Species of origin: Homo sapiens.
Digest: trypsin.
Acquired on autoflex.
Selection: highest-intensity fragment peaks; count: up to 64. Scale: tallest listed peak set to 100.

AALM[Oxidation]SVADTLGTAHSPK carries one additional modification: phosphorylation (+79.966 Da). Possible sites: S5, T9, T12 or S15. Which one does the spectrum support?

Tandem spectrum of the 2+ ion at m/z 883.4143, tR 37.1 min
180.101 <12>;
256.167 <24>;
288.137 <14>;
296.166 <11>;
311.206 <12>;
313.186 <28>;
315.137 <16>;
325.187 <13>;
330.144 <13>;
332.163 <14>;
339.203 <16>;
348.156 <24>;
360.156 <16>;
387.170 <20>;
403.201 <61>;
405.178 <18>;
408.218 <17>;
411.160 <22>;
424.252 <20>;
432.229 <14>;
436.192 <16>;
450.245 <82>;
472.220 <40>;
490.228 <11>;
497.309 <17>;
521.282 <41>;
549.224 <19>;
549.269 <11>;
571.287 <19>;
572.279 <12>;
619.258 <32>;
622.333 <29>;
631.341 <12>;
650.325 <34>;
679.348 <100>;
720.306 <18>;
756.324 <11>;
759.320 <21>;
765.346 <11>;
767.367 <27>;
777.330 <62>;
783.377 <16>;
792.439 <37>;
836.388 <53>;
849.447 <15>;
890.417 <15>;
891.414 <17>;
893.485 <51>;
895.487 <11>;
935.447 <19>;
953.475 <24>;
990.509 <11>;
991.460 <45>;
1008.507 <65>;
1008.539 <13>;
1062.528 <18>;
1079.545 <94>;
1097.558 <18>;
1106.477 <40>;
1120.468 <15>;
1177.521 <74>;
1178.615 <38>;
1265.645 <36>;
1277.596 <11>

Placement on S15 fits y3 at 411.160 and y5 at 619.258; placement on T12 does not. Looking at y3 at 411.160, y5 at 619.258 and y7 at 777.330, the match is with S15, not with T9. On the basis of y7 at 777.330, y9 at 991.460 and y11 at 1177.521, the site that fits is S15, not S5. The site is S15: AALM[Oxidation]SVADTLGTAHS[Phospho]PK.

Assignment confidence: 0.99
Marked peaks: {"y3 +S[Phospho]PK": 411.16, "y5 +AH": 619.26, "y6 +T": 720.31, "y7 +G": 777.33, "y8 +L": 890.42, "y9 +T": 991.46, "y10 +D": 1106.48, "y11 +A": 1177.52, "b3 +AAL": 256.17, "b4 +M[Oxidation]": 403.20, "b5 +S": 490.23, "y3-98": 313.19, "y4-98": 450.25, "y5-98": 521.28, "y6-98": 622.33, "y7-98": 679.35, "y7-18": 759.32, "y8-98": 792.44, "y9-98": 893.49, "y10-98": 1008.51, "y11-98": 1079.55, "y12-98": 1178.62, "y13-98": 1265.65, "b4-64": 339.20, "b5-18": 472.22, "b6-18": 571.29, "int(ALM[Oxidation])": 332.16, "int(LM[Oxidation]S)": 348.16, "int(M[Oxidation]SVA)": 405.18, "y8 isotope": 891.41}